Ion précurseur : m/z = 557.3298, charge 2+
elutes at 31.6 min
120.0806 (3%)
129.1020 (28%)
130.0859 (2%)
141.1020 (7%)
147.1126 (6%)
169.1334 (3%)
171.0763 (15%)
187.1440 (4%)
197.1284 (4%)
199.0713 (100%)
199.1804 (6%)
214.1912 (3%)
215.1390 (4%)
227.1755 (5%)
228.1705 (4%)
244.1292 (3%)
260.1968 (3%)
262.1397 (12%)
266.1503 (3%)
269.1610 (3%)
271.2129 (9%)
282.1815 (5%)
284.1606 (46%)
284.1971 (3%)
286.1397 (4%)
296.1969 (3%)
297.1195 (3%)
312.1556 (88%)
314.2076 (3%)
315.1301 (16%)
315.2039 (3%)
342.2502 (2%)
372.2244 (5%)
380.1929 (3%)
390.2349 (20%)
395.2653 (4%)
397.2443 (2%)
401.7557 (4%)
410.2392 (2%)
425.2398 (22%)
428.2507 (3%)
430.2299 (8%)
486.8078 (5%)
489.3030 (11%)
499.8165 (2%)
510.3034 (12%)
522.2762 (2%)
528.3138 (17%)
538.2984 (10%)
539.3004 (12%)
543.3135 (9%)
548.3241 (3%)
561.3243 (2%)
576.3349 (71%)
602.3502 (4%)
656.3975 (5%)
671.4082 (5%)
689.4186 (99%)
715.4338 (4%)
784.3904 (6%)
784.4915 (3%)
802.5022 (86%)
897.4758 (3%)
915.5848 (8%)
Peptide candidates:
#1 [Delta:H(2)C(2)]-DGLLISVKDK	85%
Modifications: an acetaldehyde adduct on the N-terminus | Mass error: +0.8 ppm | Matched intensity: 79% | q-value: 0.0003 | Residues whose order the peaks leave open: none
Identified fragments:
120.0806 (3%) none
129.1020 (28%) y1-H2O
130.0859 (2%) y1-NH3
141.1020 (7%) none
147.1126 (6%) y1
169.1334 (3%) none
171.0763 (15%) a2
187.1440 (4%) none
197.1284 (4%) none
199.0713 (100%) b2
199.1804 (6%) LL-CO internal
214.1912 (3%) none
215.1390 (4%) none
227.1755 (5%) LL internal
228.1705 (4%) VK internal
244.1292 (3%) y2-H2O
260.1968 (3%) none
262.1397 (12%) y2
266.1503 (3%) none
269.1610 (3%) none
271.2129 (9%) none
282.1815 (5%) none
284.1606 (46%) a3
284.1971 (3%) GLL internal
286.1397 (4%) none
296.1969 (3%) LIS-H2O internal
297.1195 (3%) none
312.1556 (88%) b3
314.2076 (3%) LIS internal
315.1301 (16%) none
315.2039 (3%) SVK internal
342.2502 (2%) none
372.2244 (5%) y3-H2O
380.1929 (3%) none
390.2349 (20%) y3
395.2653 (4%) none
397.2443 (2%) a4
401.7557 (4%) y7++
410.2392 (2%) none
425.2398 (22%) b4
428.2507 (3%) none
430.2299 (8%) SVKD internal
486.8078 (5%) y9++
489.3030 (11%) y4
499.8165 (2%) none
510.3034 (12%) none
522.2762 (2%) none
528.3138 (17%) none
538.2984 (10%) none
539.3004 (12%) none
543.3135 (9%) none
548.3241 (3%) precursor-H2O++
561.3243 (2%) none
576.3349 (71%) y5
602.3502 (4%) none
656.3975 (5%) none
671.4082 (5%) y6-H2O
689.4186 (99%) y6
715.4338 (4%) none
784.3904 (6%) none
784.4915 (3%) y7-H2O
802.5022 (86%) y7
897.4758 (3%) none
915.5848 (8%) y8

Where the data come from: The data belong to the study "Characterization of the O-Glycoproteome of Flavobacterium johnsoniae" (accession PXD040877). In terms of species, the sample is from Flavobacterium johnsoniae UW101. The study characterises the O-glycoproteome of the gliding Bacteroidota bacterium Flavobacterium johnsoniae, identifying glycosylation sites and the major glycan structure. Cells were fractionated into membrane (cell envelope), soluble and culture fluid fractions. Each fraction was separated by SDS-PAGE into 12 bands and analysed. Protein cleavage by trypsin. Tandem mass spectra were obtained on Orbitrap Fusion Lumos.